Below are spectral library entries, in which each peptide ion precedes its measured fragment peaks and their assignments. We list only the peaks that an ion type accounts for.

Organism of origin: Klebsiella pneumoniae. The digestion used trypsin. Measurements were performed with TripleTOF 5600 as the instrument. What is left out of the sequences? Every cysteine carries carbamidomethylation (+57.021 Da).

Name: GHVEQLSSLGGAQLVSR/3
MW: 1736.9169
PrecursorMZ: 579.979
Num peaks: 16
86.097 72 L/I immonium
175.117 51 y1
195.086 100 b2
201.123 41 int LS
262.152 37 y2
276.134 67 b5(2+)
294.153 68 b3
361.224 56 y3
423.196 62 b4
551.265 67 b5
602.362 42 y5
664.338 46 b6
730.432 36 y7
787.442 98 y8
820.405 32 b8-18
987.565 41 y10
Estimated probability: 99%

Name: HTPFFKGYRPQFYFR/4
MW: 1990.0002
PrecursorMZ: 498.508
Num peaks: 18
175.119 38 y1
193.097 7 int GY-28
211.119 6 a2
217.134 16 int PF-28
221.092 5 int GY
239.114 51 b2
245.128 18 int PF
346.173 6 int TPF
465.226 16 b4-18
483.233 7 b4
588.800 6 y8(2+)
612.292 9 b5-18
617.310 100 y9(2+)
672.841 16 y10-17(2+)
681.365 36 y10(2+)
754.893 22 y11(2+)
755.391 28 y11(2+) iso1
857.428 36 y6
Estimated probability: 99%